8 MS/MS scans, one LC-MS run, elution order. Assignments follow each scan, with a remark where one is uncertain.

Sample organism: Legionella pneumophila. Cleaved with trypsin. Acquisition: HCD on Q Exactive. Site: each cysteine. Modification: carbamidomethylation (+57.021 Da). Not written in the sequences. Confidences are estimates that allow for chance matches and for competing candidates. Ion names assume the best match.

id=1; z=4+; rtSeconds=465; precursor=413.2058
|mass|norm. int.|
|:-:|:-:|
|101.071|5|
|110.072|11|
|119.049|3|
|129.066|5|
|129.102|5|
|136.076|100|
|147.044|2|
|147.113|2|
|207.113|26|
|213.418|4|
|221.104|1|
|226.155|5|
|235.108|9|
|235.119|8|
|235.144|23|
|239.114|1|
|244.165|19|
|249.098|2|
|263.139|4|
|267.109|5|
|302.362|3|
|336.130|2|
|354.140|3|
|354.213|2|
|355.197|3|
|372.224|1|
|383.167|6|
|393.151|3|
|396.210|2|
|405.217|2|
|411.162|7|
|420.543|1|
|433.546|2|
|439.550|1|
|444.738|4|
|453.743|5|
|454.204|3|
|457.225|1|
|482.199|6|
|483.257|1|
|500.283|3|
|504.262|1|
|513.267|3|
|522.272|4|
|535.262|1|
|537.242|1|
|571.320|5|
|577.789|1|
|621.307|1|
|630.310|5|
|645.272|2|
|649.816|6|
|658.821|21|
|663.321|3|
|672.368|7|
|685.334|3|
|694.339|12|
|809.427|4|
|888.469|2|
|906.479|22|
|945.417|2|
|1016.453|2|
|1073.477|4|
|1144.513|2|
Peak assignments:
- y1, 147.113
- y2, 244.165
- y3, 372.224
- y4, 500.283
- y5, 571.320
- y6, 672.368
- y7, 809.427
- y7++, 405.217
- y8, 906.479
- y8++, 453.743
- y9++, 522.272
- y11++, 630.310
- y11+++, 420.543
- y12++, 658.821
- y12+++, 439.550
- y13++, 694.339
- b2, 263.139
- y1-H2O, 129.102
- y2-H2O, 226.155
- y3-H2O, 354.213
- y3-NH3, 355.197
- y4-NH3, 483.257
- y7-H2O++, 396.210
- y8-H2O, 888.469
- y8-H2O++, 444.738
- y9-H2O++, 513.267
- y10-H2O++, 577.789
- y11-H2O++, 621.307
- y12-H2O++, 649.816
- y13-H2O++, 685.334
- a2, 235.144
- internal-AG, 129.066
- internal-YA-CO, 207.113
- internal-HT-H2O, 221.104
- internal-YA, 235.108
- internal-HP, 235.119
- internal-HT, 239.114
- internal-EH-H2O, 249.098
- internal-EH, 267.109
- internal-SEH-H2O, 336.130
- internal-SEH, 354.140
- internal-GSEH, 411.162
- internal-PHTAQ, 535.262
- internal-PHTAQQ, 663.321
- imm Q, 101.071
- imm H, 110.072
- imm Y, 136.076
Best candidate: VYAGSEHPHTAQQPK - 99%
Monoisotopic mass: 1648.7958 Da | Neutral mass: 1648.794 Da

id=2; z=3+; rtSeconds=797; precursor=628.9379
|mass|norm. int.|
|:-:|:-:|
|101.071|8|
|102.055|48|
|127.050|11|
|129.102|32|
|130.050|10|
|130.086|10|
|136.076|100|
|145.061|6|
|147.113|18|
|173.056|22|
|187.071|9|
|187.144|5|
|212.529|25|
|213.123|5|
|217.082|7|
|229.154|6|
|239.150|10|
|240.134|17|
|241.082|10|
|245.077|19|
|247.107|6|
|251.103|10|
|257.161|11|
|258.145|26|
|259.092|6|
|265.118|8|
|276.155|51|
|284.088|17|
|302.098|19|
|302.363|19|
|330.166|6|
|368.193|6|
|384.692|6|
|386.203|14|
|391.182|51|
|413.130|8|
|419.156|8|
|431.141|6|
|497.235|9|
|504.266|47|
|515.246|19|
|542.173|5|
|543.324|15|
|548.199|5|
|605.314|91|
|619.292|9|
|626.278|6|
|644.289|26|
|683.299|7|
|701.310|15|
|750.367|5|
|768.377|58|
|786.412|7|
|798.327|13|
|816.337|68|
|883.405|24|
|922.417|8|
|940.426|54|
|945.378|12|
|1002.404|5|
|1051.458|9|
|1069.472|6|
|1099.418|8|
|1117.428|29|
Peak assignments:
- y1, 147.113
- y2, 276.155
- y3, 391.182
- y4, 504.266
- y5, 605.314
- y6, 768.377
- y6++, 384.692
- y7, 883.405
- y8, 940.426
- y9, 1069.472
- b2, 257.161
- b3, 386.203
- b4, 515.246
- b5, 644.289
- b6, 701.310
- b7, 816.337
- b8, 945.378
- b9, 1002.404
- b10, 1117.428
- y1-H2O, 129.102
- y1-NH3, 130.086
- y2-H2O, 258.145
- y6-H2O, 750.367
- y8-H2O, 922.417
- y9-H2O, 1051.458
- b2-H2O, 239.150
- b2-NH3, 240.134
- b3-H2O, 368.193
- b4-H2O, 497.235
- b5-H2O, 626.278
- b6-H2O, 683.299
- b7-H2O, 798.327
- b10-H2O, 1099.418
- internal-GD-CO, 145.061
- internal-GD, 173.056
- internal-EG, 187.071
- internal-DE-CO, 217.082
- internal-EE-H2O, 241.082
- internal-DE, 245.077
- internal-YT-H2O, 247.107
- internal-EE, 259.092
- internal-YT, 265.118
- internal-EGD-H2O, 284.088
- internal-EGD, 302.098
- internal-TID, 330.166
- internal-EEGD, 431.141
- imm Q, 101.071
- imm E, 102.055
- imm Y, 136.076
Best candidate: KQEEEGDEGDYTIDEK - 99%
Monoisotopic mass: 1883.7909 Da | Neutral mass: 1883.792 Da

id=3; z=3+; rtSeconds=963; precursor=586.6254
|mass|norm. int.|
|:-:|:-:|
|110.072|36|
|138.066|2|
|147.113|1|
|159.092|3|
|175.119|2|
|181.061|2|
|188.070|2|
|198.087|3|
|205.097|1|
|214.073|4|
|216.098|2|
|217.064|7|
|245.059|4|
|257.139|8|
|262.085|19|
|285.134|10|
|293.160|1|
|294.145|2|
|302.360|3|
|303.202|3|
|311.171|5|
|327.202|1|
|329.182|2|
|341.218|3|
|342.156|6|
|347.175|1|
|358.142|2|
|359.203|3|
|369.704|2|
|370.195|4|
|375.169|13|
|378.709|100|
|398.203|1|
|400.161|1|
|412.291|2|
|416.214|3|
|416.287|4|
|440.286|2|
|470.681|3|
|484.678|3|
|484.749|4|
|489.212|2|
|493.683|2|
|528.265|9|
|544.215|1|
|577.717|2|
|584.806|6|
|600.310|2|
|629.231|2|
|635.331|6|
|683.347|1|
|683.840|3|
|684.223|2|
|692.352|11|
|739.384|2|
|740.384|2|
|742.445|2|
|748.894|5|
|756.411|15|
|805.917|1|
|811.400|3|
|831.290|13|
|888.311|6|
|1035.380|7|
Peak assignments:
- y1, 175.119
- y3, 359.203
- y7, 756.411
- y7++, 378.709
- y9++, 484.749
- y10++, 528.265
- y11++, 584.806
- y12++, 635.331
- y13++, 692.352
- y14++, 748.894
- y15++, 805.917
- b2, 262.085
- b3, 375.169
- b4, 489.212
- y5-NH3++, 293.160
- y7-NH3, 739.384
- y7-H2O++, 369.704
- y7-NH3++, 370.195
- y13-H2O++, 683.347
- y13-NH3++, 683.840
- y14-NH3++, 740.384
- b2-CH4SO, 198.087
- b2-NH3, 245.059
- b3-CH4SO, 311.171
- b3-NH3, 358.142
- a3, 347.175
- internal-NT, 216.098
- internal-LNT, 329.182
- internal-NTLS, 416.214
Best candidate: M(ox)NLNTLSPDPGSRPSR - 99%
Monoisotopic mass: 1756.8526 Da | Neutral mass: 1756.854 Da

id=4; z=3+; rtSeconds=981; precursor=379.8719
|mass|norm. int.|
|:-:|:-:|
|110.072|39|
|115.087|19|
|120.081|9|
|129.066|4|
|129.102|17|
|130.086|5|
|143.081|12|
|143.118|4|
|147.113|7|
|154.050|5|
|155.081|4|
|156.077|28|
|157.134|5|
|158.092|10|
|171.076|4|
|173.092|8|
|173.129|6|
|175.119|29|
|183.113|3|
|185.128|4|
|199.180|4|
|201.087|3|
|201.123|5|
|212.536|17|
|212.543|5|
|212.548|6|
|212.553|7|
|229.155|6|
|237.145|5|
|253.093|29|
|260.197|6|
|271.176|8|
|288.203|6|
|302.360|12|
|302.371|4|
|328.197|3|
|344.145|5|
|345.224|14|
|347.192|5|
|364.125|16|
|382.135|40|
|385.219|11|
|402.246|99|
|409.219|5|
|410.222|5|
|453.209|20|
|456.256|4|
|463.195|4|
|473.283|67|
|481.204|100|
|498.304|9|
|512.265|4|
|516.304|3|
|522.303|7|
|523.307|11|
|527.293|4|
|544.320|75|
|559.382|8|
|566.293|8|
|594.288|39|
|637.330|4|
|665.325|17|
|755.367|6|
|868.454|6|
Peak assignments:
- y1, 175.119
- y2, 288.203
- y3, 345.224
- y4, 402.246
- y5, 473.283
- y5++, 237.145
- y6, 544.320
- b2, 253.093
- b3, 382.135
- b4, 481.204
- b5, 594.288
- b6, 665.325
- y1-NH3, 158.092
- y2-NH3, 271.176
- y3-NH3, 328.197
- y4-NH3, 385.219
- y5-NH3, 456.256
- y6-NH3, 527.293
- b3-H2O, 364.125
- b4-H2O, 463.195
- a4, 453.209
- a5, 566.293
- a6, 637.330
- internal-AA-CO, 115.087
- internal-AG, 129.066
- internal-AA, 143.081
- internal-IA-CO, 157.134
- internal-IA, 185.128
- internal-DEV, 344.145
- imm H, 110.072
Best candidate: HDEVIAAGGLR - 99%
Monoisotopic mass: 1136.5938 Da | Neutral mass: 1136.594 Da

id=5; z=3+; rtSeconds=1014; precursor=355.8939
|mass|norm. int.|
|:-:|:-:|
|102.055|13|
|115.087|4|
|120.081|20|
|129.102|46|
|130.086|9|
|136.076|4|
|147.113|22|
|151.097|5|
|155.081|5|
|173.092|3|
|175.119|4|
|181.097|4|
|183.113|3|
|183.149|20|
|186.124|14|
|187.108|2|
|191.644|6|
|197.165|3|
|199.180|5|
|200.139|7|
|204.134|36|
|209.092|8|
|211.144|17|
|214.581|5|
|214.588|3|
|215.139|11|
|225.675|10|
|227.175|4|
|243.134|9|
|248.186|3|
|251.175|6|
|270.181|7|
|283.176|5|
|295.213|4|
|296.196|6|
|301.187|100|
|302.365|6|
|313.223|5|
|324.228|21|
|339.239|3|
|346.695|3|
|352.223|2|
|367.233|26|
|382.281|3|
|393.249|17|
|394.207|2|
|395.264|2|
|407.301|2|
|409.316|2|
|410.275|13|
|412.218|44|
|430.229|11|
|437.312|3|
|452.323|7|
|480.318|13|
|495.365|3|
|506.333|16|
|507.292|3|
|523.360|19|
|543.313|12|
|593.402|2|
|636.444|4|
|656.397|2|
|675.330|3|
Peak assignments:
- y1, 147.113
- y2, 204.134
- y3, 301.187
- y3++, 151.097
- y4, 430.229
- y5, 543.313
- y6, 656.397
- b2, 200.139
- b4, 410.275
- b5, 523.360
- b6, 636.444
- y1-H2O, 129.102
- y1-NH3, 130.086
- y2-H2O, 186.124
- y2-NH3, 187.108
- y3-H2O, 283.176
- y4-H2O, 412.218
- b2-NH3, 183.113
- b4-NH3, 393.249
- b5-NH3, 506.333
- a4, 382.281
- a5, 495.365
- internal-PG, 155.081
- internal-PI-CO, 183.149
- internal-IL-CO, 199.180
- internal-PI, 211.144
- internal-IE-CO, 215.139
- internal-IL, 227.175
- internal-IE, 243.134
- internal-PIL, 324.228
- internal-KPI, 339.239
- internal-PILI, 437.312
- internal-KPIL, 452.323
- imm E, 102.055
Best candidate: AKPILIEPGK - 98%
Monoisotopic mass: 1064.6594 Da | Neutral mass: 1064.660 Da

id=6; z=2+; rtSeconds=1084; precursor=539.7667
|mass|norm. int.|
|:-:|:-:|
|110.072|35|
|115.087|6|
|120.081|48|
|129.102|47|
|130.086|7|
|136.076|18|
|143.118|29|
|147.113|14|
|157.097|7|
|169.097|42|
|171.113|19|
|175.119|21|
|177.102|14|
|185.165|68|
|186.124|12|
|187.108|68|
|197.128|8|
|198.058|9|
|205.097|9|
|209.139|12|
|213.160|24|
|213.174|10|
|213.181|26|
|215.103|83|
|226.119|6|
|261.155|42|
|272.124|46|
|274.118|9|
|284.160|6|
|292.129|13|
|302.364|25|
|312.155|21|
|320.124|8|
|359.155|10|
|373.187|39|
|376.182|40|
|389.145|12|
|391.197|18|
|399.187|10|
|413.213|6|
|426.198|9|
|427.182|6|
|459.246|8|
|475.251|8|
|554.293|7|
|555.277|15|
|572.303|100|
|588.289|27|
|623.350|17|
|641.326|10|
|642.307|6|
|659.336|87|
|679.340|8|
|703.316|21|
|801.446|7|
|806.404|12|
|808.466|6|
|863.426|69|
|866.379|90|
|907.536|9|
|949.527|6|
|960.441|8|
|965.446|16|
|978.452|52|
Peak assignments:
- y1, 175.119
- y3, 459.246
- y4, 588.289
- y5, 703.316
- y6, 866.379
- y7, 965.446
- b2, 213.160
- a2, 185.165
- imm H, 110.072
- imm F, 120.081
- imm Y, 136.076
Best candidate: IVYDEFHR - 90%
Monoisotopic mass: 1077.5243 Da | Neutral mass: 1077.519 Da

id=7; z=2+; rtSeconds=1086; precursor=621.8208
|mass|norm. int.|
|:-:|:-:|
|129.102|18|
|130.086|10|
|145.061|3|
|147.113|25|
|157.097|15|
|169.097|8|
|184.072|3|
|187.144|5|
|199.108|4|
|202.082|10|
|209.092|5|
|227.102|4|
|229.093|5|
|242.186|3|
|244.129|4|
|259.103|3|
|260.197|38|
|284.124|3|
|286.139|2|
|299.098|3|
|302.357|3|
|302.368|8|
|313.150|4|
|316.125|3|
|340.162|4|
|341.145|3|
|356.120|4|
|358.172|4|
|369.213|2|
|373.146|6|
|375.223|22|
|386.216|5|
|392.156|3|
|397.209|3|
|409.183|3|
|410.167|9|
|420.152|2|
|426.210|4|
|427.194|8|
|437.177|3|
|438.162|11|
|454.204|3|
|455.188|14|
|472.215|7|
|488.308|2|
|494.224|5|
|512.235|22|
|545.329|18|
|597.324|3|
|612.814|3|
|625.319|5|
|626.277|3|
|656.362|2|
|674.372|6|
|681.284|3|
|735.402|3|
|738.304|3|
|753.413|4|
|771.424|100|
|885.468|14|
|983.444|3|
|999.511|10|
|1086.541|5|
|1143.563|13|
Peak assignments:
- y1, 147.113
- y2, 260.197
- y3, 375.223
- y4, 488.308
- y5, 545.329
- y6, 674.372
- y7, 771.424
- y7++, 386.216
- y8, 885.468
- y9, 999.511
- y10, 1086.541
- y11, 1143.563
- b2, 157.097
- b3, 244.129
- b4, 358.172
- b5, 472.215
- b10, 983.444
- y1-NH3, 130.086
- y2-H2O, 242.186
- y6-H2O, 656.362
- y7-H2O, 753.413
- b4-H2O, 340.162
- b4-NH3, 341.145
- b5-H2O, 454.204
- b5-NH3, 455.188
- b7-NH3, 681.284
- b8-NH3, 738.304
- a2, 129.102
- p-H2O++, 612.814
- internal-GS, 145.061
- internal-SN-H2O, 184.072
- internal-PE-CO, 199.108
- internal-SN, 202.082
- internal-PE-H2O, 209.092
- internal-PE, 227.102
- internal-NN, 229.093
- internal-GSN, 259.103
- internal-PEG, 284.124
- internal-GID, 286.139
- internal-SNN, 316.125
- internal-GSNN, 373.146
- internal-PEGI, 397.209
- internal-PEGID, 512.235
- internal-PEGIDI, 625.319
Best candidate: VGSNNPEGIDIK - 99%
Monoisotopic mass: 1241.6252 Da | Neutral mass: 1241.627 Da

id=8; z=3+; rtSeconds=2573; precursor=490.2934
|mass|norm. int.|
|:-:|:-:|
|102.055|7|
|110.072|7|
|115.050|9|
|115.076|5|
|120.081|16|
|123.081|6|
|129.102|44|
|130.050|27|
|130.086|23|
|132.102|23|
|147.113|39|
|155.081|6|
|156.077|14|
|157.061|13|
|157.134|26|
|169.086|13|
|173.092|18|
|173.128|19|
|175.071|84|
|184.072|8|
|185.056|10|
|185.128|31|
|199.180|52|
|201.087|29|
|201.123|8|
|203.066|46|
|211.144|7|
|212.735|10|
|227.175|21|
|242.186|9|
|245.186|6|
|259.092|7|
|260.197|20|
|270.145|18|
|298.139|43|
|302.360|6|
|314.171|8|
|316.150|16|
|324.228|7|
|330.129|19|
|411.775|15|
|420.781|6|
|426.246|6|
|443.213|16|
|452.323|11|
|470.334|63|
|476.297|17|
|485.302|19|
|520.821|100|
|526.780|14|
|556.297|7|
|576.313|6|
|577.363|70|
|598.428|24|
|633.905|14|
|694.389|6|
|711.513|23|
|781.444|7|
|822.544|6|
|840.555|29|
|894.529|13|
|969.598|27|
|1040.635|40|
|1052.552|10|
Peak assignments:
- y1, 147.113
- y2, 260.197
- y4, 470.334
- y5, 598.428
- y6, 711.513
- y7, 840.555
- y7++, 420.781
- y8, 969.598
- y8++, 485.302
- y9, 1040.635
- y9++, 520.821
- y10++, 577.363
- y11++, 633.905
- b2, 203.066
- b3, 316.150
- y1-H2O, 129.102
- y1-NH3, 130.086
- y2-H2O, 242.186
- y4-H2O, 452.323
- y7-H2O, 822.544
- y7-H2O++, 411.775
- y8-H2O++, 476.297
- b2-H2O, 185.056
- b3-H2O, 298.139
- a2, 175.071
- internal-IA-CO, 157.134
- internal-AE-CO, 173.092
- internal-SL-CO, 173.128
- internal-IA, 185.128
- internal-LI-CO, 199.180
- internal-AE, 201.087
- internal-SL, 201.123
- internal-PI, 211.144
- internal-LI, 227.175
- internal-EE, 259.092
- internal-IAE, 314.171
- internal-PIL, 324.228
- internal-AEE, 330.129
- internal-IAEE, 443.213
- imm E, 102.055
Best candidate: DSLIAEELKPILK - 65%; DSLIAEELKPLLK - 30%
Neutral mass: 1467.858 Da